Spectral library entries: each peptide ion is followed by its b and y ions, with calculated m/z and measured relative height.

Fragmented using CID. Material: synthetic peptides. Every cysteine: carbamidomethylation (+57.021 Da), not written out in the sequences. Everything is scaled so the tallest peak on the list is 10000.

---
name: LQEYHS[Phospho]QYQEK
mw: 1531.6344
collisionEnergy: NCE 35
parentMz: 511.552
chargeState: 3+
x: [147.113,242.150,276.155,284.142,336.161,348.172,371.193,404.214,419.660,431.671,483.689,500.200,565.221,567.277,581.732,629.250,646.253,671.315,693.772,695.336,710.282,862.334,999.393]
rel_int: [100,2400,500,100,400,600,700,400,800,2600,4900,10000,200,600,3201,900,7202,200,200,500,2200,300,100]
annotation: ["y1","b2","y2","y4^2+","b5^2+","y5^2+","b3","y3","b6^2+","y6^2+","b7^2+","y7^2+","b8^2+","y4","y8^2+","b9^2+","y9^2+","b5","b10^2+","y5","y10^2+","y6","y7"]

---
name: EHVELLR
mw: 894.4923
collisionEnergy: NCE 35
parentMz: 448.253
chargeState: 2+
x: [175.119,248.114,267.109,288.203,304.656,361.198,366.177,383.732,401.287,495.220,530.330,608.304,629.398,721.388]
rel_int: [1600,200,2800,2100,200,100,2000,3101,2800,300,7300,300,10000,500]
annotation: ["y1","b4^2+","b2","y2","b5^2+","b6^2+","b3","y6^2+","y3","b4","y4","b5","y5","b6"]

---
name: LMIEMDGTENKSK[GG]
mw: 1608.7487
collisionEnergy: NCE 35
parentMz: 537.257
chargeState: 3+
x: [245.132,358.216,439.222,487.258,562.256,590.326,618.299,626.777,675.307,683.319,719.368,748.840,877.437]
rel_int: [900,100,200,200,400,200,200,1100,600,10000,200,700,100]
annotation: ["b2","b3","y7^2+","b4","y9^2+","y4","b5","y10^2+","b12^2+","y11^2+","y5","y12^2+","y7"]

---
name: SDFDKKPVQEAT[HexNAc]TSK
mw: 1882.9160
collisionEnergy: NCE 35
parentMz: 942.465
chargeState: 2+
x: [465.162,593.257,710.357,721.352,841.436,1163.579,1291.674,1681.864]
rel_int: [200,100,300,300,10000,400,200,300]
annotation: ["b4","b5","y5","b6","y13^2+","y9","y10","y13"]

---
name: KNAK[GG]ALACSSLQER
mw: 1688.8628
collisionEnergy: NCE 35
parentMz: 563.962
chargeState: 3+
x: [175.119,243.145,273.156,278.664,304.162,314.182,360.188,370.724,406.243,432.220,440.203,475.722,486.258,529.774,532.264,545.304,556.320,573.290,627.357,629.832,632.336,688.851,693.862,719.368,724.370,740.441,758.383,781.391,811.478,879.399,950.436,971.509]
rel_int: [400,400,200,100,1700,1400,500,2300,7500,5200,6802,2900,6699,6201,1100,8901,1000,1300,1500,3899,6401,700,2800,10000,1700,3501,2500,5801,3701,6499,2800,700]
annotation: ["y1","b2","y4^2+","b4^2+","y2","b3","y6^2+","b6^2+","b7^2+","y3","y7^2+","y8^2+","b8^2+","b9^2+","y9^2+","y4","b4","b10^2+","b5","b11^2+","y5","y11^2+","b12^2+","y6","y12^2+","b6","b13^2+","y13^2+","b7","y7","y8","b8"]

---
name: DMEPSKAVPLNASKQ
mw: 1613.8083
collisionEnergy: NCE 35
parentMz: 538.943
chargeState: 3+
x: [247.075,274.145,362.203,376.117,379.214,380.171,428.748,429.705,433.241,464.267,473.170,478.231,528.314,547.283,571.830,591.795,620.356,627.313,660.367,670.829,684.878,688.297,734.877,757.420,759.334,858.403,927.526]
rel_int: [1300,200,400,1801,5498,600,200,1700,600,600,1600,600,900,1300,200,500,10000,700,300,300,4099,200,1700,2000,1000,2300,200]
annotation: ["b2","y5^2+","y3","b3","y7^2+","b7^2+","y8^2+","b8^2+","y4","y9^2+","b4","b9^2+","y10^2+","y5","y11^2+","b11^2+","y12^2+","b12^2+","y6","b13^2+","y13^2+","b6","b14^2+","y7","b7","b8","y9"]

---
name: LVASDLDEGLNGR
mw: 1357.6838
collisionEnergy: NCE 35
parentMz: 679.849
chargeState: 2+
x: [213.160,232.140,284.197,346.183,371.229,459.267,486.256,494.738,516.289,538.254,573.773,599.340,623.307,645.331,714.367,760.358,843.409,873.442,900.431,988.469,1013.515,1075.501,1127.558,1146.539,1184.579]
rel_int: [1600,1100,1000,3301,1000,1200,2000,200,5698,600,7100,2500,900,3799,1899,7500,2200,3799,700,2900,2400,4800,1200,10000,400]
annotation: ["b2","y2","b3","y3","b4","y4","b5","y9^2+","y5","y10^2+","y11^2+","b6","y12^2+","y6","b7","y7","b8","y8","b9","y9","b10","y10","b11","y11","b12"]

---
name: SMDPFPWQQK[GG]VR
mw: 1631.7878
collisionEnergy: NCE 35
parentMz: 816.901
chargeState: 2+
x: [274.187,334.107,431.159,516.325,528.291,578.228,601.825,644.384,650.352,675.281,680.311,707.865,772.442,773.385,861.360,958.522,989.419,1055.574,1117.477,1202.643,1299.696,1359.615,1414.723,1458.683]
rel_int: [200,300,400,800,5801,2200,1400,1700,10000,200,100,4900,1801,900,500,700,600,9902,300,400,600,200,100,500]
annotation: ["y2","b3","b4","y3","y7^2+","b5","y8^2+","y4","y9^2+","b6","b10^2+","y10^2+","y5","y11^2+","b7","y6","b8","y7","b9","y8","y9","b10","y10","b11"]